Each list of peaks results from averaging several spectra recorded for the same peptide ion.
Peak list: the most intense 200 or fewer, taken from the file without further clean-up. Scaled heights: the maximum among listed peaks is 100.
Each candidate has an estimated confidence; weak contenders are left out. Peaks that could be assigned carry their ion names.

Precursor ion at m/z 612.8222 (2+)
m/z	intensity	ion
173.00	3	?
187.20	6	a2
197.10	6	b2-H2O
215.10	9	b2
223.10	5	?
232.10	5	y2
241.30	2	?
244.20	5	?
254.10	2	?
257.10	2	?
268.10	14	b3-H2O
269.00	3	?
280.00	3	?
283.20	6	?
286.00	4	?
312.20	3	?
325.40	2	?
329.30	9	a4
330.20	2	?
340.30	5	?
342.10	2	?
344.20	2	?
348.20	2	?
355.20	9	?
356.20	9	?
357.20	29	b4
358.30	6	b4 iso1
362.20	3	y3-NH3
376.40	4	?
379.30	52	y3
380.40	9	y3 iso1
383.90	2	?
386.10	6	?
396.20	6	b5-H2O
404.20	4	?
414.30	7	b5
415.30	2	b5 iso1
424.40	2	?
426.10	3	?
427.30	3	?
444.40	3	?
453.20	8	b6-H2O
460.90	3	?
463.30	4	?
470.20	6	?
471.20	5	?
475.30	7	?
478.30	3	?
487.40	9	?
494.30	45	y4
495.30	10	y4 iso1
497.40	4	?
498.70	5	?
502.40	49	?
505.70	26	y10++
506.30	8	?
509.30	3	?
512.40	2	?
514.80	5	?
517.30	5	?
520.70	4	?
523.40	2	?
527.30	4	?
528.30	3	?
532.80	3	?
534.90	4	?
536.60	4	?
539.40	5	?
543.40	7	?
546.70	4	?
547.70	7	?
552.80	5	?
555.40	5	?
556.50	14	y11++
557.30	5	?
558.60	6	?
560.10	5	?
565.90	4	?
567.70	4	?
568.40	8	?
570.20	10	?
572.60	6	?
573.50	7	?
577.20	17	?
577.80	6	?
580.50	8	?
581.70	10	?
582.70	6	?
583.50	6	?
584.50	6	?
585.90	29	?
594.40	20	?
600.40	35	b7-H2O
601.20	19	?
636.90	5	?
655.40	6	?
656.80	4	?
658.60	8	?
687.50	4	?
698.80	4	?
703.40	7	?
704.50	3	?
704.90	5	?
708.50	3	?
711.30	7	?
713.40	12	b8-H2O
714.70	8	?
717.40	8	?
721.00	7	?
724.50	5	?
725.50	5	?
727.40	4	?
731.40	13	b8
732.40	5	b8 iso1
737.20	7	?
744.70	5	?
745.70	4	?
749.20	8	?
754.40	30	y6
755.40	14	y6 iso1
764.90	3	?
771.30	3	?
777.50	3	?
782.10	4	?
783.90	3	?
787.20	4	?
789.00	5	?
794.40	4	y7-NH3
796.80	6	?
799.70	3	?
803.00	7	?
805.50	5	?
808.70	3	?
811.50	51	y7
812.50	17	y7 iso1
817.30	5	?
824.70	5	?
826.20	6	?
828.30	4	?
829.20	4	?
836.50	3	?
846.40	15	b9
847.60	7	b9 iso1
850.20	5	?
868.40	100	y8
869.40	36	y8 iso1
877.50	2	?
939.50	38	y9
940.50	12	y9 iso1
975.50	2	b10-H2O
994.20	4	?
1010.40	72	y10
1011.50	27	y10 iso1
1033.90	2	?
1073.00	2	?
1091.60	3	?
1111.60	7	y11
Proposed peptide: ITAAGGFIDFGR
Estimated confidence: firm
Other contenders: none in contention
Chemical formula: C56H85N15O16
Theoretical neutral mass: 1223.6299 Da
Bond coverage: 9 of 11
Protein: Protein phosphatase 2C homolog 2 (ptc2, Q09172)
Position in protein: 170-181
Stretches of unproven order: F7-I8, G11-R12

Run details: The sample comes from Schizosaccharomyces pombe. Ions fragmented via CID. Expect fragment mass errors of up to 0.5 m/z.